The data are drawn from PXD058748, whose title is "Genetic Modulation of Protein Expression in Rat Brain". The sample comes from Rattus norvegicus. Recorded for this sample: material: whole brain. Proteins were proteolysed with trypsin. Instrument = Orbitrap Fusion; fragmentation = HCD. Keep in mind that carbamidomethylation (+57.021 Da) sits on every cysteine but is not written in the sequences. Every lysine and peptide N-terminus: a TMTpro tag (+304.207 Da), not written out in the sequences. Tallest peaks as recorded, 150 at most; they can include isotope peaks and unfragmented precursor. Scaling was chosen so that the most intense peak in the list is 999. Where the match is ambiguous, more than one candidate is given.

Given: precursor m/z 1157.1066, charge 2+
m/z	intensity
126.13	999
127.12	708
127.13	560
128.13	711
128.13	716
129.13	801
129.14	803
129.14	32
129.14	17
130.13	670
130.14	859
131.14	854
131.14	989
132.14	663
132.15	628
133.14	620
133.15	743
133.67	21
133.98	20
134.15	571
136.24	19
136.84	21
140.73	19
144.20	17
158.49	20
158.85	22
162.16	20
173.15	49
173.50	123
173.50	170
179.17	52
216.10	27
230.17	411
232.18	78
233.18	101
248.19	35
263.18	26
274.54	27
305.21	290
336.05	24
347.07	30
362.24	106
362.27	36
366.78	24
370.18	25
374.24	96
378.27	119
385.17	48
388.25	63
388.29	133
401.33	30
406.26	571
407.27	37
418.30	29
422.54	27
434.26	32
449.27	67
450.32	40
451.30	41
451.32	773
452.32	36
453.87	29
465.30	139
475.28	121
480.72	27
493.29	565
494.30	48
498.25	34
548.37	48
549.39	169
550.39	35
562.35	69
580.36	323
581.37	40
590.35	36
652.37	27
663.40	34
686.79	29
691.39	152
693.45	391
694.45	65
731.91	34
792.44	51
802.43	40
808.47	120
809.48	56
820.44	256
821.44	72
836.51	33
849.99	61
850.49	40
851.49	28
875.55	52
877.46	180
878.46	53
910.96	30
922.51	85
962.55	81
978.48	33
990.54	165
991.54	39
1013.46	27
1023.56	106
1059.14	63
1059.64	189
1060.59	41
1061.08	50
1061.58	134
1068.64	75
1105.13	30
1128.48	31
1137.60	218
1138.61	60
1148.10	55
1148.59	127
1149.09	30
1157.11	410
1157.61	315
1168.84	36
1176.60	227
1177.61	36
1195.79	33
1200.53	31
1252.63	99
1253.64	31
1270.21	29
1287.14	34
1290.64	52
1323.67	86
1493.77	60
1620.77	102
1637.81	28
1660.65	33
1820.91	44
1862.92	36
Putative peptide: TSPTEGLADNTNDLEK (confidence 0.99)
Chemical formula: C85[13C]14H163N21[15N]4O37
Calculated monoisotopic mass: 2312.1993 Da
Matched intensity: 85%
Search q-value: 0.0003
Taxon: Rattus norvegicus
Precursor neutral mass: 2312.199 Da
Matched peaks:
y1 451.32
y2 580.36
y3 693.45
y4 808.47
y5 922.51
y6 1023.56
y7 1137.60
y8 1252.63
y9 1323.67
y11 1493.77
y14 1820.91
y14++ 910.96
b1 406.26
b2 493.29
b3 590.35
b4 691.39
b5 820.44
b6 877.46
b7 990.54
b8 1061.58
b9 1176.60
b10 1290.64
b13 1620.77
b2-H2O 475.28
b5-H2O 802.43
a1 378.27
a2 465.30
a3 562.35
a4 663.40
a5 792.44
a7 962.55
precursor-H2O++ 1148.10
precursor-NH3++ 1148.59
precursor++ 1157.11
internal NT 216.10
internal PTEG 385.17
internal PTEGL 498.25
whole tag 305.21
reporter ion 126.13
reporter ion 127.12
reporter ion 127.13
reporter ion 128.13
reporter ion 128.13
reporter ion 129.13
reporter ion 129.14
reporter ion 129.14
reporter ion 129.14
reporter ion 130.13
reporter ion 130.14
reporter ion 131.14
reporter ion 131.14
reporter ion 132.14
reporter ion 132.15
reporter ion 133.14
reporter ion 133.15
reporter ion 134.15
b1 13C 407.27
y1 13C 452.32
b2 13C 494.30
y2 13C 581.37
y3 13C 694.45
y4 13C 809.48
b5 13C 821.44
b6 13C 878.46
b7 13C 991.54
y7 13C 1138.61
precursor-NH3++ 13C 1149.09
precursor++ 13C 1157.61
b9 13C 1177.61
y8 13C 1253.64